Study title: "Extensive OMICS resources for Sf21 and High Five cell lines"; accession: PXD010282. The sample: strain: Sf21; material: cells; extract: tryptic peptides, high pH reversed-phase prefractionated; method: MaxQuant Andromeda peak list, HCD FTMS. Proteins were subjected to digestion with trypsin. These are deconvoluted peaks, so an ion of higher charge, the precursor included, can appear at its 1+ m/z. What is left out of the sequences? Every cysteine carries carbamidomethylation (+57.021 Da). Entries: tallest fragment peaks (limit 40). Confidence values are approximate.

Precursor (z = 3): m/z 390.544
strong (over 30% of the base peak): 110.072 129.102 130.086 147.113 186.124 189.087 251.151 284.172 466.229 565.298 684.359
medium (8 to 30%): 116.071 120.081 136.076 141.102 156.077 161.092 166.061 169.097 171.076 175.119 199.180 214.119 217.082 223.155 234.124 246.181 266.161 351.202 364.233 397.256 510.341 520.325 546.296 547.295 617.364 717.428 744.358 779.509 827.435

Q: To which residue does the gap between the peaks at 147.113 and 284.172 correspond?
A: Delta = 137.059; match: histidine (H) (residue mass 137.059).

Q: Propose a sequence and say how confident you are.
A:
  TSEDNLIIHK, 0.99

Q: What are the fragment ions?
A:
- H immonium, 110.072
- y1, 147.113
- y1-H2O, 129.102
- y1-NH3, 130.086
- y2, 284.172
- b2, 189.087
- y2-H2O, 266.161
- y3, 397.256
- y4, 510.341
- a2, 161.092
- internal IIH, 364.233
- b2-H2O, 171.076

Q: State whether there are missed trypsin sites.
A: No.

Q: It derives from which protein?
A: Probable G-protein coupled receptor Mth-like 4 isoform X1 (LOC118272992, A0A9R0DP37, Spodoptera frugiperda), residues 140 to 149 (shared; other genes: 2).